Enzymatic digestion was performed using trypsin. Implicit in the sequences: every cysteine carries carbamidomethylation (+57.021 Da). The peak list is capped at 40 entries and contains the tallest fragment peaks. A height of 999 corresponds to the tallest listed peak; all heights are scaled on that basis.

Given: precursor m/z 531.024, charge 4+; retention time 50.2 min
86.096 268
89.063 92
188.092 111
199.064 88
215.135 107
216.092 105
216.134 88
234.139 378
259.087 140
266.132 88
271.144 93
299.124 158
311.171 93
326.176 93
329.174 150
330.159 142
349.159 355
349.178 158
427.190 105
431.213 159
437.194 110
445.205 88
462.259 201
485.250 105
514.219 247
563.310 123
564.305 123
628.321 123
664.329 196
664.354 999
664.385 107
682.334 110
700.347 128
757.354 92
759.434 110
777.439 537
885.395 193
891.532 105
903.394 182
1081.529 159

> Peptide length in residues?
The peptide is 19 residues long.

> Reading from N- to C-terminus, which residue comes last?
Lysine, written K.

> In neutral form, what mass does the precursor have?
A neutral mass of 2120.067 Da follows from (m/z − 1.00728) × 4.

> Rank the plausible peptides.
NTTQSLEEITNIITTIDSK
Conf.: 0.99
Also possible: none found

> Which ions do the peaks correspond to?
234.139  y2
349.178  y3
462.259  y4
563.310  y5
664.354  y6
777.439  y7
216.092  b2
445.205  b4
903.394  b8
216.134  y2-H2O
759.434  y7-H2O
199.064  b2-NH3
299.124  b3-H2O
427.190  b4-H2O
514.219  b5-H2O
757.354  b7-NH3
885.395  b8-H2O
215.135  internal IT
431.213  internal TTID
86.096  imm. L/I

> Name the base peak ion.
The ion at m/z 664.354 is y6, corresponding to the last 6 residues (TTIDSK), charge 1+.

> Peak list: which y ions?
y2, y3, y4, y5, y6 and y7.

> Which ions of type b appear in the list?
b2, b4 and b8.

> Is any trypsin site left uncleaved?
No site was missed.